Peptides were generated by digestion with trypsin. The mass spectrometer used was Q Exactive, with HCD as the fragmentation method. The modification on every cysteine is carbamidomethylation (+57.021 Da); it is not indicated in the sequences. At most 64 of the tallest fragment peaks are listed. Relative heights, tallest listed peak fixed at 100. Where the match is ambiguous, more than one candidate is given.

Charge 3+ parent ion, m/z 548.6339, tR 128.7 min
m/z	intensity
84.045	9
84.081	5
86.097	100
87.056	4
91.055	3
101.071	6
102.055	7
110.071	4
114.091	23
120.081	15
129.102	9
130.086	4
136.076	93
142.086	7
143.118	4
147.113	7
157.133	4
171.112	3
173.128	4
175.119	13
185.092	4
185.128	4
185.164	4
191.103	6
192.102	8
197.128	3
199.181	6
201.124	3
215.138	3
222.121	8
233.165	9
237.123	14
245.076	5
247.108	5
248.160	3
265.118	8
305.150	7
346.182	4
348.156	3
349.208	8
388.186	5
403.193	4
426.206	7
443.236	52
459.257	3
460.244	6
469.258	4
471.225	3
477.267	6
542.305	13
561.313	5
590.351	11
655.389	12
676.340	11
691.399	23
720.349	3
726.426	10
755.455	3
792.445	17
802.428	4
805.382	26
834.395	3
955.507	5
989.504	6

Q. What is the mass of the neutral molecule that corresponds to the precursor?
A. Neutral mass: 1642.880 Da; formula: (m/z − 1.00728) × 3.

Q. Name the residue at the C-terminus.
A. Arginine, R.

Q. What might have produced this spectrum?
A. RAYGIDEIALVPGNR (prob. 99%)

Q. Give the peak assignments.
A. 175.119 is y1+, 346.182 is y3+, 443.236 is y4+, 222.121 is y4++, 542.305 is y5+, 655.389 is y6+, 726.426 is y7+, 561.313 is b5+, 676.340 is b6+, 805.382 is b7+, 403.193 is b7++, 989.504 is b9+, 426.206 is y4-NH3+, 143.118 is internal GI-CO, 157.133 is internal IA-CO, 171.112 is internal GI, 185.128 is internal IA, 197.128 is internal VP, 245.076 is internal DE, 84.045 is E-H2O immonium, 86.097 is L/I immonium, 87.056 is N immonium, 102.055 is E immonium, 136.076 is Y immonium

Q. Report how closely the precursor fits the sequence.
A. Taking 548.6336 as the calculated m/z, the error equals +0.5 ppm.